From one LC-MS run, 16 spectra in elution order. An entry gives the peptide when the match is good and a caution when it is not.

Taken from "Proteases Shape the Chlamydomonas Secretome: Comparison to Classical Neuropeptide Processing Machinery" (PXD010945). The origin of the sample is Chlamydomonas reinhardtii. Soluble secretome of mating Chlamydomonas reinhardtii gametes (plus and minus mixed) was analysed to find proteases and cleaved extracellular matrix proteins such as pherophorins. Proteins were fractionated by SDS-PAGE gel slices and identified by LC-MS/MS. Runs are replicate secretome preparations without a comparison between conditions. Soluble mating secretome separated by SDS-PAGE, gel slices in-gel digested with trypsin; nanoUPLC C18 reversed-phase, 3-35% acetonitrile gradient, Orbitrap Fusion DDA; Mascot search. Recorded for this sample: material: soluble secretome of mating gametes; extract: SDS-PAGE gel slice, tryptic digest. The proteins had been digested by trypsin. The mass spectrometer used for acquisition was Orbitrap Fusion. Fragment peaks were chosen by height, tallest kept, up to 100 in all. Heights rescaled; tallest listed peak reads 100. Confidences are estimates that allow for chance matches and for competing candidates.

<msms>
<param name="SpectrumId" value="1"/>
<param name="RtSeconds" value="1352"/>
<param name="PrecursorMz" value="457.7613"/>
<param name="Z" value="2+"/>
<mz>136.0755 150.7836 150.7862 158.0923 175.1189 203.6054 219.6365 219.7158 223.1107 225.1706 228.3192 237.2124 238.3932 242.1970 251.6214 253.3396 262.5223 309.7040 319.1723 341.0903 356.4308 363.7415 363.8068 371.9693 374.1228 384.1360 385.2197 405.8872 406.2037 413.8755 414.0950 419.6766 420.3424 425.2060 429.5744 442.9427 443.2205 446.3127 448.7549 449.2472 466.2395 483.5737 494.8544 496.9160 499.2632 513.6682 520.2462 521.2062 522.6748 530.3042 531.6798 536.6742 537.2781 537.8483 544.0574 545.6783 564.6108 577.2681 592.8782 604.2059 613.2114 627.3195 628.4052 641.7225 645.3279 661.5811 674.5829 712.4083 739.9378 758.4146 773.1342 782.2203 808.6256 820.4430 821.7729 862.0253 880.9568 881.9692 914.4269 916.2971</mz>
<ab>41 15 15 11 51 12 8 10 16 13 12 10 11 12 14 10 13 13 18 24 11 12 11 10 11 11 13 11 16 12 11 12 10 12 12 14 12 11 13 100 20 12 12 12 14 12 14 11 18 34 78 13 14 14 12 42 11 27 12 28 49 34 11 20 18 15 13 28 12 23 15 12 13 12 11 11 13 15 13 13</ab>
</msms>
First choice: RIDNQLR [0.90]
Theoretical neutral mass: 913.5094 Da
Taxon: Chlamydomonas reinhardtii
Peak annotations: y1 (175.1189) | y4 (530.3042) | y5 (645.3279) | y6 (758.4146) | b3 (385.2197) | b4 (499.2632) | b5 (627.3195) | y1-NH3 (158.0923) | a2 (242.1970) | precursor-H2O²⁺ (448.7549) | precursor-NH3²⁺ (449.2472)

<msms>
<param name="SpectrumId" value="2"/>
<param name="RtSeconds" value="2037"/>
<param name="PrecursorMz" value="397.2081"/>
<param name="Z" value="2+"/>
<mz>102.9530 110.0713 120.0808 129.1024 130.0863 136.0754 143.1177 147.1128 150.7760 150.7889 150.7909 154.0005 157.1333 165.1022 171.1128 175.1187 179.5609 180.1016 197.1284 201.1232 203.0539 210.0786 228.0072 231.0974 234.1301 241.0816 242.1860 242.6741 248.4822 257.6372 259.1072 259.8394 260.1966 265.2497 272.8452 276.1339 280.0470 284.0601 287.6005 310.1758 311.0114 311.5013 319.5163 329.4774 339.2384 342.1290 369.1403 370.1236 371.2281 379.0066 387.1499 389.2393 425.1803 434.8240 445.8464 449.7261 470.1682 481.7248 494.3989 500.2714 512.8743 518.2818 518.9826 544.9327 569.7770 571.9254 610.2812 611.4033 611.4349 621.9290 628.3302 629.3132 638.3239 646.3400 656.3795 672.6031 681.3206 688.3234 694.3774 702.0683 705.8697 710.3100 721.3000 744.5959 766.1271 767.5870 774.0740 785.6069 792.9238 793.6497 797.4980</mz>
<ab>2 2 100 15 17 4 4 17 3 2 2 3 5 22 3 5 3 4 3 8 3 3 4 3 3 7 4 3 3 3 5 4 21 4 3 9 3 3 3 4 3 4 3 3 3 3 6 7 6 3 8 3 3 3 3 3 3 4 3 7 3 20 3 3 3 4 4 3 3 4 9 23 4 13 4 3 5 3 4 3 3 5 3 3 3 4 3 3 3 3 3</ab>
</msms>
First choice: no peptide assigned

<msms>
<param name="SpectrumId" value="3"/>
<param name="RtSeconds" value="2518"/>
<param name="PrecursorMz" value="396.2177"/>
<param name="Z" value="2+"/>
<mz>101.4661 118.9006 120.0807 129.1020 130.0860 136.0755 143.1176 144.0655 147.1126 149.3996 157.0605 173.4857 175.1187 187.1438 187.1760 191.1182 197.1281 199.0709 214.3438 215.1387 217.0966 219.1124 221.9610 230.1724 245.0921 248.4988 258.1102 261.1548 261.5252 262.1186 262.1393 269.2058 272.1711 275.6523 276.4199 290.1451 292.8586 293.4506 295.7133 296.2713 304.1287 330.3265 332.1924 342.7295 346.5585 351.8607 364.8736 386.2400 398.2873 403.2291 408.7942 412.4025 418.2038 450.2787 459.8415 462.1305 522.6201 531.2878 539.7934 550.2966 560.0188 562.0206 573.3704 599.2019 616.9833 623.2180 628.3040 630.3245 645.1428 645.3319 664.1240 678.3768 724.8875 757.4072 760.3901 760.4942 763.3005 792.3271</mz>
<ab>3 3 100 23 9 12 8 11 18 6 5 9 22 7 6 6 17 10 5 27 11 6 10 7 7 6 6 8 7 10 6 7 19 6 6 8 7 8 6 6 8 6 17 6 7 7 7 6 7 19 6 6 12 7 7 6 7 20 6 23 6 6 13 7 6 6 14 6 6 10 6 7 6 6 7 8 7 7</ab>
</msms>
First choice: unassigned

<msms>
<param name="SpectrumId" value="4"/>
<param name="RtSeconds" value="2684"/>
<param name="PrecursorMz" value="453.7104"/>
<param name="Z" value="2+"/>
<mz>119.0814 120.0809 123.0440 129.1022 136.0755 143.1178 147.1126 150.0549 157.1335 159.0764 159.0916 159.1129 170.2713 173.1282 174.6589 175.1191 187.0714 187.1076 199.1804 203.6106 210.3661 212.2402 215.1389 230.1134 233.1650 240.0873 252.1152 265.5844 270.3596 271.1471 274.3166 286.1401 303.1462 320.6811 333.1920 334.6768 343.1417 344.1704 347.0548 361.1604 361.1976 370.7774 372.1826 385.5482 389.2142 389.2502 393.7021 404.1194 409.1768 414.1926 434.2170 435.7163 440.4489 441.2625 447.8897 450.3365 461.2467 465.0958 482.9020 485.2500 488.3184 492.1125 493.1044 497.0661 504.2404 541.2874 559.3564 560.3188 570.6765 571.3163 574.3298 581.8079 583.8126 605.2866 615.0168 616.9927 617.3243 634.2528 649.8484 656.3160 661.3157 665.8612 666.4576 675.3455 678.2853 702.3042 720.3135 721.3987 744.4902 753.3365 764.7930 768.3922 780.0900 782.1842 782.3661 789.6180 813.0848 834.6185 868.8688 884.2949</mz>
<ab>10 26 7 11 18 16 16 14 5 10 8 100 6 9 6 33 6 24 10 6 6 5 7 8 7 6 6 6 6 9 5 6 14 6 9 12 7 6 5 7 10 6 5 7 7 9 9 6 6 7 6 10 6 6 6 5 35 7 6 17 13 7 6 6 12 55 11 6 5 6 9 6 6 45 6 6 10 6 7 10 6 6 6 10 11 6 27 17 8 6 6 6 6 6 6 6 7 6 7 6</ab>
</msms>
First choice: SVDPM[+15.9949]WR [0.45]
Peak annotations: y1 (175.1191) | y2 (361.1976) | y4 (605.2866) | y4²⁺ (303.1462) | y5 (720.3135) | b2 (187.1076) | y2-NH3 (344.1704) | y4-CH4SO (541.2874) | y4-CH4SO²⁺ (271.1471) | y5-CH4SO (656.3160) | y5-H2O (702.3042) | a2 (159.1129) | Imm-W (159.0916)

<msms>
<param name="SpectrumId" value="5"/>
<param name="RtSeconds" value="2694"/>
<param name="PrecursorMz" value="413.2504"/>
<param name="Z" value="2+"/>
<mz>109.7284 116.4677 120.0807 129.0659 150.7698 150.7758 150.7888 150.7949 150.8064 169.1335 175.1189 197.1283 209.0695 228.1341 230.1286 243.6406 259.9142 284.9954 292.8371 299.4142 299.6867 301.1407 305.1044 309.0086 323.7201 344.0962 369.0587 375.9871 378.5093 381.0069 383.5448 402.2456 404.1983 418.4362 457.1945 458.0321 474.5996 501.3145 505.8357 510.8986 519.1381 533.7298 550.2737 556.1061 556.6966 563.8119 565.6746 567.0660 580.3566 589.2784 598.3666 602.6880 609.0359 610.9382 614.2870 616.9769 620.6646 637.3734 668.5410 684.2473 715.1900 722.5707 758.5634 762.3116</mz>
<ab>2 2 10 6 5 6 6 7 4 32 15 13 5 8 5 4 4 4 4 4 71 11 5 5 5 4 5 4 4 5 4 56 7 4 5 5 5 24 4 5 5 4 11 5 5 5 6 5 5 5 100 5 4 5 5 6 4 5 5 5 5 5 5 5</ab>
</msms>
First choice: AGVPVGGIR [0.85]
Theoretical neutral mass: 824.4868 Da
Taxon: Chlamydomonas reinhardtii
Peak annotations: y1 (175.1189) | y4 (402.2456) | y5 (501.3145) | y6 (598.3666) | y6²⁺ (299.6867) | b2 (129.0659) | b3 (228.1341) | VP-CO internal (169.1335) | VP internal (197.1283)

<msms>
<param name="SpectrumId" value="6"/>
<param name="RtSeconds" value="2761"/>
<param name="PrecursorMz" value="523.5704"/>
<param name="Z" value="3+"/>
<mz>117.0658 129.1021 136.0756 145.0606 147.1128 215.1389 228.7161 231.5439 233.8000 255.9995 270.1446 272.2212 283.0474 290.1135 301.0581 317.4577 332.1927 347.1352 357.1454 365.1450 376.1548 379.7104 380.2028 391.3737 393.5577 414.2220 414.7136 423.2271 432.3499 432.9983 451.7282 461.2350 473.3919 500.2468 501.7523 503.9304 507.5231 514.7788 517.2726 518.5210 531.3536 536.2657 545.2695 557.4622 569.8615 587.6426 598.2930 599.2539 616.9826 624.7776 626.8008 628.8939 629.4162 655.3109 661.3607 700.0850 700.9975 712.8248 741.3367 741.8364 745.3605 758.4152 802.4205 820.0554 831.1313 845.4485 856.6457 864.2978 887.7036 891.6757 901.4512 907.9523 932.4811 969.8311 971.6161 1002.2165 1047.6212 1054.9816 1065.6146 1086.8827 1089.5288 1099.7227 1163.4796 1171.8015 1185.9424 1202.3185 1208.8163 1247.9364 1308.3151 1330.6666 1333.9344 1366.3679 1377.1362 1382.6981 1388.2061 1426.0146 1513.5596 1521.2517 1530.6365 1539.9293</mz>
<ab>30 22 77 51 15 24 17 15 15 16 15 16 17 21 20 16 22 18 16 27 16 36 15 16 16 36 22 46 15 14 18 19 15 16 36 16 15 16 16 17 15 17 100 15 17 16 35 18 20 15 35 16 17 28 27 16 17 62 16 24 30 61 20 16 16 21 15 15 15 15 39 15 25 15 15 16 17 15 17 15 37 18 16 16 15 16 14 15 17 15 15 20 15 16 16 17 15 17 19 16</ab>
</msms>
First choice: unidentified

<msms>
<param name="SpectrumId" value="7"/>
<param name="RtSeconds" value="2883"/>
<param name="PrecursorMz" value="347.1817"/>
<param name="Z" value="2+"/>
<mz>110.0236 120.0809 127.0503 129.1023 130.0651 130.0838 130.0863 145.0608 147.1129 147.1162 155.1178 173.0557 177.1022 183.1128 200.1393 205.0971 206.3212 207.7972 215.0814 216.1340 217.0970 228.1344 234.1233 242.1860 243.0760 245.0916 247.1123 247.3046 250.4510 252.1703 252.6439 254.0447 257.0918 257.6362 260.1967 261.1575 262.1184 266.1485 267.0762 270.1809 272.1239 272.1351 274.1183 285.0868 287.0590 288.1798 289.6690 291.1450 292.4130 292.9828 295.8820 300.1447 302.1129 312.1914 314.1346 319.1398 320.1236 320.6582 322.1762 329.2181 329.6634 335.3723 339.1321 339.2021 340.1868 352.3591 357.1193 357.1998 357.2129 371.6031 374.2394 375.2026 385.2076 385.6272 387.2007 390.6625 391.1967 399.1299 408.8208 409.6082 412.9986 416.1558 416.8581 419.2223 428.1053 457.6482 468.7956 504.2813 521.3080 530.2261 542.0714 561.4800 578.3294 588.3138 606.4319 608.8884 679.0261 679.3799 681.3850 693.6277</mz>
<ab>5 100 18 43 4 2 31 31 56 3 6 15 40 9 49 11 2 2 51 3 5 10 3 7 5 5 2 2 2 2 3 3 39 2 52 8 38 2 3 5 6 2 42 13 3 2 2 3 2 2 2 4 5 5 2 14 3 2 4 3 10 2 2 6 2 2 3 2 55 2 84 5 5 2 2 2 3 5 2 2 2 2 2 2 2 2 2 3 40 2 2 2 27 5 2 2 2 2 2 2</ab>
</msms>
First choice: none found

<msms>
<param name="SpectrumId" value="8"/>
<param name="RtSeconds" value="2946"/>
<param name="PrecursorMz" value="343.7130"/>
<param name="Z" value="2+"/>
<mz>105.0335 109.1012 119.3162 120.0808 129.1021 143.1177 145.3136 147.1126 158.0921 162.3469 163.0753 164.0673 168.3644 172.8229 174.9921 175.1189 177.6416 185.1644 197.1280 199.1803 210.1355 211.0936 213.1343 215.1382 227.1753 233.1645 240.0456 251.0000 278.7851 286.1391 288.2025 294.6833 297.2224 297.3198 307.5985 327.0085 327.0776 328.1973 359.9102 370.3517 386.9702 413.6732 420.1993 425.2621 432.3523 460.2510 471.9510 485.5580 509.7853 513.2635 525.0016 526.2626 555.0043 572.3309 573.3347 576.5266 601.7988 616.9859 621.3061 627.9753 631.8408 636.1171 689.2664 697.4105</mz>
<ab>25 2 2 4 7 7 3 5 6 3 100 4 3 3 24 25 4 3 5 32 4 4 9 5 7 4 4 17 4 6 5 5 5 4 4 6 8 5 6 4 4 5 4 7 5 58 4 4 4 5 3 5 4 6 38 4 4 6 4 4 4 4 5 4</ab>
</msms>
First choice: not identified

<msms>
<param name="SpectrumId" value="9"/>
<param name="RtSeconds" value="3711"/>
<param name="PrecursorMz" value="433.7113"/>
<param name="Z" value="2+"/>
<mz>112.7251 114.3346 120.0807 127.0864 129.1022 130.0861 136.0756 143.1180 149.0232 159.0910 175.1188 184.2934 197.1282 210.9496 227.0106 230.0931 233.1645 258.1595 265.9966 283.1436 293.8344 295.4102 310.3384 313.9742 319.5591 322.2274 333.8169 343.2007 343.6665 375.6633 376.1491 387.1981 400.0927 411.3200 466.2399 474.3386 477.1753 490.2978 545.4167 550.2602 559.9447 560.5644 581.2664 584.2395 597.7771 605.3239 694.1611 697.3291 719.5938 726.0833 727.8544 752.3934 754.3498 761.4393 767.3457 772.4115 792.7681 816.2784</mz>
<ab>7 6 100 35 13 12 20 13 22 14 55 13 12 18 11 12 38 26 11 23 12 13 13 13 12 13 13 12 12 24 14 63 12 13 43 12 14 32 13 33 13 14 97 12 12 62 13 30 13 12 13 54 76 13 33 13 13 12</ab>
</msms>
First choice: not identified

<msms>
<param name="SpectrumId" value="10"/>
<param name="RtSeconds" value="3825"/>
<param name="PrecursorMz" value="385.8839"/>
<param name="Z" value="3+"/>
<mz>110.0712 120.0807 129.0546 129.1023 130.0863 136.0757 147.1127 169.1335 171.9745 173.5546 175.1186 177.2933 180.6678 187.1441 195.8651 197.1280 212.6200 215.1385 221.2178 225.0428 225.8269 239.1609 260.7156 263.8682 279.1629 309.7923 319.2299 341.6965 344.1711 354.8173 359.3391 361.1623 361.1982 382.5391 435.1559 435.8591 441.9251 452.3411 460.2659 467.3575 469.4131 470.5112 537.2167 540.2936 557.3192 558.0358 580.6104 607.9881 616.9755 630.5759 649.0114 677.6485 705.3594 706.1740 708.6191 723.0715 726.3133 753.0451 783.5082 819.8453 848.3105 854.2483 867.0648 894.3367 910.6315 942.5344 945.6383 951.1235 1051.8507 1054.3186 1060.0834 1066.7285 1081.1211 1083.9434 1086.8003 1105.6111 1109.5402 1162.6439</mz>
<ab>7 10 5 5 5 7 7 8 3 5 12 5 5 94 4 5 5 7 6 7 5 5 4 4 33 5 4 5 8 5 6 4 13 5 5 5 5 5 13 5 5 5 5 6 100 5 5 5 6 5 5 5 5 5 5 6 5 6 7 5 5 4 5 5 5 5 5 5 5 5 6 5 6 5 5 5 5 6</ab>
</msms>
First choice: no peptide assigned

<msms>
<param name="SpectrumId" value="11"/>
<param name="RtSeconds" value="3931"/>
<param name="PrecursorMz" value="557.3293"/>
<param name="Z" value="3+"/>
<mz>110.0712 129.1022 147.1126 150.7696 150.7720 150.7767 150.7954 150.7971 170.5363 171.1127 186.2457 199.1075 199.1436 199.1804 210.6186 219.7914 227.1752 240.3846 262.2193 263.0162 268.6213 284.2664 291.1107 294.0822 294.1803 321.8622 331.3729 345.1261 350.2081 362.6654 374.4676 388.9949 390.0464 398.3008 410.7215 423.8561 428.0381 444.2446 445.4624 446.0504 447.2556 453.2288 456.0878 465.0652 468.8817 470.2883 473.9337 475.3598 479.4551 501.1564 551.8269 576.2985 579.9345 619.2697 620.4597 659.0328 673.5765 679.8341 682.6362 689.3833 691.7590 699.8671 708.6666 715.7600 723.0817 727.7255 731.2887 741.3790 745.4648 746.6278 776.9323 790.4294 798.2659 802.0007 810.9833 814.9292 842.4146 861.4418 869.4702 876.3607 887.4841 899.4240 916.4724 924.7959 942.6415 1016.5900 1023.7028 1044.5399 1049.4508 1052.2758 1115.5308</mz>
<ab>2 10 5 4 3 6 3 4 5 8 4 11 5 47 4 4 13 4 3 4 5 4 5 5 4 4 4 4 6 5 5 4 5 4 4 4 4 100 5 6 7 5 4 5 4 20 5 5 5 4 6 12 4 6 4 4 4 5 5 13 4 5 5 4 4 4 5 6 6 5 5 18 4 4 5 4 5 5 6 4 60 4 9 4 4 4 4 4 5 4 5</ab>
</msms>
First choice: none found
Some peaks fit a peptide that may have been co-isolated: IIPTLEGSGVK, 2+, precursor 557.33. Ions: y1 (147.1126) | b2 (227.1752) | y5 (447.2556) | y6 (576.2985) | y7 (689.3833) | y8 (790.4294) | y9 (887.4841)

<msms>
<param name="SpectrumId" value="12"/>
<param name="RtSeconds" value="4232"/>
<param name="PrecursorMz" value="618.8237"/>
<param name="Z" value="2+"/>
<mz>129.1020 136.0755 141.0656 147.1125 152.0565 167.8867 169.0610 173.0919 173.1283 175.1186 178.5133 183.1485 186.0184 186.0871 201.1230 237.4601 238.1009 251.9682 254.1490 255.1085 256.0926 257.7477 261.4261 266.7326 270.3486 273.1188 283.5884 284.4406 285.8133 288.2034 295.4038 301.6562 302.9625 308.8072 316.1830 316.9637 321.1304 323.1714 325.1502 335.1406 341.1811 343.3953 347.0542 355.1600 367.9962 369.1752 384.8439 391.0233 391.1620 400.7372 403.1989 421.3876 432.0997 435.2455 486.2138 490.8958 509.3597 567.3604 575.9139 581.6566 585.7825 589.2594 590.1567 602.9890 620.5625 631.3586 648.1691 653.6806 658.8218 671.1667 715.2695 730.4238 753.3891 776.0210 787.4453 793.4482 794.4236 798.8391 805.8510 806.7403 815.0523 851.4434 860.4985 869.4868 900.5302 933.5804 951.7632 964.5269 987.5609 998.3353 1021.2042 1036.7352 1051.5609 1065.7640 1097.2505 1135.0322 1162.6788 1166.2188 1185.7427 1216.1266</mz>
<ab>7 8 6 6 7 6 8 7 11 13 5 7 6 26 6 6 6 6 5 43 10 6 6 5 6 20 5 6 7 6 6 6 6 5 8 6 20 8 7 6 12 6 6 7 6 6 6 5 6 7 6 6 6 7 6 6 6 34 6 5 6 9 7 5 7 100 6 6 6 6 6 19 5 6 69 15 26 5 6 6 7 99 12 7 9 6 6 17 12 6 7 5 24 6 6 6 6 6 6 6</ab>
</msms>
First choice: no confident match

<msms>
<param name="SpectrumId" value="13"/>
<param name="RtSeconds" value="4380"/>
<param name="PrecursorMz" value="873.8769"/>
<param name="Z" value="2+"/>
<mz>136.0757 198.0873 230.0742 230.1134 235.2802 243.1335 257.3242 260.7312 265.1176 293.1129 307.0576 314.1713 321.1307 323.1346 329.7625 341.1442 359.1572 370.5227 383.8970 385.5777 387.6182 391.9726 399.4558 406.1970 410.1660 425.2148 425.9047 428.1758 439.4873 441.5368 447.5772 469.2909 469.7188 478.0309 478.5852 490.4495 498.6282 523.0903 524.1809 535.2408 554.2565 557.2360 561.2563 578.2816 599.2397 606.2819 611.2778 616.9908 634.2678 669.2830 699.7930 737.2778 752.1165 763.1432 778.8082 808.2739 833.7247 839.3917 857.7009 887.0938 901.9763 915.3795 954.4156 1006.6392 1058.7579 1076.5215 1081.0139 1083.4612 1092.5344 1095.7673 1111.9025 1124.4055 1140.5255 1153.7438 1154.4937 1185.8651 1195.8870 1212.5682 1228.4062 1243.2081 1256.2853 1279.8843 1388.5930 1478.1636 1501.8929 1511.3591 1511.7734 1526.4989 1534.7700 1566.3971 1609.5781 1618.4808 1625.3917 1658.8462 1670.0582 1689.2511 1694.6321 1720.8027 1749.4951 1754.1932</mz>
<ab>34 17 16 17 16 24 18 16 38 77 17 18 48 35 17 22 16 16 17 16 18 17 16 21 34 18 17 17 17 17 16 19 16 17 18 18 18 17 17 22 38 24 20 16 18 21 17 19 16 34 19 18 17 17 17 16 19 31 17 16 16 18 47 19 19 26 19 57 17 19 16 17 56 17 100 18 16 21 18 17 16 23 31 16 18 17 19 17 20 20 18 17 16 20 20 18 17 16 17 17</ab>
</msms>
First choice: not identified

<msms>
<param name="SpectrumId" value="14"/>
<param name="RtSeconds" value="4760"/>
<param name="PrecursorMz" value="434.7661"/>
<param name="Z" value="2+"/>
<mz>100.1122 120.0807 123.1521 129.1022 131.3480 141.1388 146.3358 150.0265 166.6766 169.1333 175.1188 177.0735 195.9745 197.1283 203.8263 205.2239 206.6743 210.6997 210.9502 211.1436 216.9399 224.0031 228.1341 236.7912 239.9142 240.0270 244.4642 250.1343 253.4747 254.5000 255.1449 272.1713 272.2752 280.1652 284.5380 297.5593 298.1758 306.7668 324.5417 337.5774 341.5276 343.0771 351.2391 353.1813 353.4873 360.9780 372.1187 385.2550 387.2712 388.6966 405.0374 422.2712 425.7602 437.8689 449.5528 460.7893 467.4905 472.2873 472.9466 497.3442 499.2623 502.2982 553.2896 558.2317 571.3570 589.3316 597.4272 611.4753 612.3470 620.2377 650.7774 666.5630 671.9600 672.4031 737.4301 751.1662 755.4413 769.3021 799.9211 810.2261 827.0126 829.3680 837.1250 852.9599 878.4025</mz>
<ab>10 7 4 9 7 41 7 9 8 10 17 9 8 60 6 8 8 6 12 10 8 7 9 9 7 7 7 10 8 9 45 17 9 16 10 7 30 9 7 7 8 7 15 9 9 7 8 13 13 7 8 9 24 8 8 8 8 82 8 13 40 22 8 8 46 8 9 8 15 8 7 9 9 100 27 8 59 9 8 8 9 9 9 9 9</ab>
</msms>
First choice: none found

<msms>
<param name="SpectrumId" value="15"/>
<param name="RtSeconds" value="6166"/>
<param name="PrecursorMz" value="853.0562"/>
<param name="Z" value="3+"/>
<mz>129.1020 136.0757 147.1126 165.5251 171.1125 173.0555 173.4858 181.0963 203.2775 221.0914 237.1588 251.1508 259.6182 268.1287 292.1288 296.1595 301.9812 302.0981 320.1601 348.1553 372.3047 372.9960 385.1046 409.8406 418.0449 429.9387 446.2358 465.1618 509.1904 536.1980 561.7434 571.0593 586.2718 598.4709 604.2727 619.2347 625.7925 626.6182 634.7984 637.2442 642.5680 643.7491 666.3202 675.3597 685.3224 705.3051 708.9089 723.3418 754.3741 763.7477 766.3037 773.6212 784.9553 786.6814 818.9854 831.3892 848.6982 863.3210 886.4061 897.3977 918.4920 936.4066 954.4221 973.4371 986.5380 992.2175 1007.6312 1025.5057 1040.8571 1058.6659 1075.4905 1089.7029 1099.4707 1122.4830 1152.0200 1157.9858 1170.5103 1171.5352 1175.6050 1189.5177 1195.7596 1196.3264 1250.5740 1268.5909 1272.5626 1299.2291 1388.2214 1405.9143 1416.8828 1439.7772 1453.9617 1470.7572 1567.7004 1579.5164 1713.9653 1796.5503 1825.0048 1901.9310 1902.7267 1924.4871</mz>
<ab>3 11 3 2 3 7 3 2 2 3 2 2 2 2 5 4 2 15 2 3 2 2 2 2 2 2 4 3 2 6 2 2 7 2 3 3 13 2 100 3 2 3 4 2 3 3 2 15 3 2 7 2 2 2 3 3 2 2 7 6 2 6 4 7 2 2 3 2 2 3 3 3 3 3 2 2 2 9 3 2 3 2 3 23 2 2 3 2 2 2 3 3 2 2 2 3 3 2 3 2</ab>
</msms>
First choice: unknown

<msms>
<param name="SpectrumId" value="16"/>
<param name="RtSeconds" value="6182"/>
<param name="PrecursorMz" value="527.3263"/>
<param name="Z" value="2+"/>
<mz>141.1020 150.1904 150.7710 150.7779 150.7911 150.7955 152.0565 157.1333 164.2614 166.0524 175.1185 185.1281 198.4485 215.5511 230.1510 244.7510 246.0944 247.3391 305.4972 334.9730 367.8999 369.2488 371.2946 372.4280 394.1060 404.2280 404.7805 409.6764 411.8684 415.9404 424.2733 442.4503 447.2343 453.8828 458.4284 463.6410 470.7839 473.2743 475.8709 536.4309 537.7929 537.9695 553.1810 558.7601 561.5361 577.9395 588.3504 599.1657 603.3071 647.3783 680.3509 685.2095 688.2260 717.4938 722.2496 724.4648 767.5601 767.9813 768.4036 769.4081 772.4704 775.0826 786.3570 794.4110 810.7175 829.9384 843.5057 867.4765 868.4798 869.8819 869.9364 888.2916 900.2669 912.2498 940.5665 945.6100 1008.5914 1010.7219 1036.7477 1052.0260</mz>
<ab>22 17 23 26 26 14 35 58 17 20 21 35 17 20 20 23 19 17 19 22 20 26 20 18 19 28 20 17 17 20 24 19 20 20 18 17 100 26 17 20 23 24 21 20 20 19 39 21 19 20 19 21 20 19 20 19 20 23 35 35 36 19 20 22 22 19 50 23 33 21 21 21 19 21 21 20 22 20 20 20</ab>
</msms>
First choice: LPAAILAAWK [0.70]
Peak annotations: y3 (404.2280) | y5 (588.3504) | y7 (772.4704) | y8 (843.5057) | y9 (940.5665) | y9²⁺ (470.7839)